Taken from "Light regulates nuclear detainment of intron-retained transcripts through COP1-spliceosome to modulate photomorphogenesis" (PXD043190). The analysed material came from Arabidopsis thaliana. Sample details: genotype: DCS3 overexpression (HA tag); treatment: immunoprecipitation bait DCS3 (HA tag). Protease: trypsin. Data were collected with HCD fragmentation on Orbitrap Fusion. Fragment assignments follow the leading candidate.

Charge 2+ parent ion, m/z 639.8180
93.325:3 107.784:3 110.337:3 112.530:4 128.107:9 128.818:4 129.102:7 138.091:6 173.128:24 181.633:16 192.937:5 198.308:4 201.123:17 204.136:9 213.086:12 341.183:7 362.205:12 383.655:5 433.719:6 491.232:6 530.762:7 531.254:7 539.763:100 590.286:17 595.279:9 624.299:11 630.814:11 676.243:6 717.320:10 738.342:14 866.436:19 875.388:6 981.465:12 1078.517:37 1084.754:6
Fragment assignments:
- y1-H2O, 129.102
- a2, 173.128
- b2, 201.123
- y2, 204.136
- internal PD, 213.086
- internal PDK, 341.183
- y4, 362.205
- y8++, 433.719
- y9++, 491.232
- y10-H2O++, 530.762
- y10-NH3++, 531.254
- y10++, 539.763
- y11++, 590.286
- y6, 624.299
- parent-H2O++, 630.814
- internal PDKNFD, 717.320
- y7, 738.342
- y8, 866.436
- y9, 981.465
- y10, 1078.517
Peptide: VTPDKNFDGTGK
Match probability: 0.99
Mods: none | Formula: C55H87N15O20 | Calculated mass: 1277.6252 Da | Mass error: -2.9 ppm | Matched intensity: 79% | Bond coverage: 8 of 11 | Neutral mass: 1277.621 Da | Order not fixed by the main ion series: F7-D8, G9-T10, G11-K12